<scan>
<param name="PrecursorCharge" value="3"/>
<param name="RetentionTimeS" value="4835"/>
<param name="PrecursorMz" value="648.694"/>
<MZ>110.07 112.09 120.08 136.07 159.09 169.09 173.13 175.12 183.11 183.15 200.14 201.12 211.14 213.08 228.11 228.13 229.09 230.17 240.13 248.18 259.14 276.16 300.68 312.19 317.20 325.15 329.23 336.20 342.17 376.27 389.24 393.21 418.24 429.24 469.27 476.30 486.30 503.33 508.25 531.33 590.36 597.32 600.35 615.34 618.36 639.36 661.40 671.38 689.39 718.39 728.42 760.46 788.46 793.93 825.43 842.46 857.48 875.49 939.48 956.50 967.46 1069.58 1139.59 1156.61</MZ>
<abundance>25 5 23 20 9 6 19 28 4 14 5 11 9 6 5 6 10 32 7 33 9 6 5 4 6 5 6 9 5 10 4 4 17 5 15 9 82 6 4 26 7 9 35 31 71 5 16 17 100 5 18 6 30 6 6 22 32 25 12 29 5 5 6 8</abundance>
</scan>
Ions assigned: 175.12 is y1, 276.16 is y2, 389.24 is y3, 486.30 is y4, 615.34 is y5, 728.42 is y6, 842.46 is y7, 956.50 is y8, 1069.58 is y9, 1156.61 is y10, 317.20 is b1, 418.24 is b2, 531.33 is b3, 618.36 is b4, 689.39 is b5, 788.46 is b6, 875.49 is b7, 259.14 is y2-NH3, 469.27 is y4-NH3, 597.32 is y5-H2O, 825.43 is y7-NH3, 939.48 is y8-NH3, 1139.59 is y10-NH3, 600.35 is b4-H2O, 671.38 is b5-H2O, 857.48 is b7-H2O, 503.33 is a3, 590.36 is a4, 661.40 is a5, 760.46 is a6, 173.13 is LS-CO internal, 183.11 is LS-H2O internal, 183.15 is PI-CO internal, 200.14 is LN-CO internal, 201.12 is LS internal, 211.14 is PI internal, 228.13 is LN internal, 229.09 is NN internal, 312.19 is PIT internal, 342.17 is LNN internal, 112.09 is imm(R-NH3), 230.17 is cleaved tag
ID: [TMT6plex]-STLSAVSLNNLEPITR [99%]
Mods: a TMT 6/10/11-plex tag on the N-terminus | Elemental formula: C81[13C]4H147N22[15N]O28 | Explained intensity: 79% | Cleavages seen: 15 of 15 | Observed mass: 1943.060 Da | Order not shown by the fragments: none

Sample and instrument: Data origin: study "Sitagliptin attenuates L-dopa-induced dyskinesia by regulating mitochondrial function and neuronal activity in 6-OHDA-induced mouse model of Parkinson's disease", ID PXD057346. The sample was sourced from Mus musculus. Experimental condition: run type: fraction series; material: striatum; mixed conditions: vehicle + L-dopa and sitagliptin + L-dopa; fraction: fraction 07. Peptides were generated by digestion with trypsin. Instrument: Orbitrap Exploris 240; fragmentation: HCD.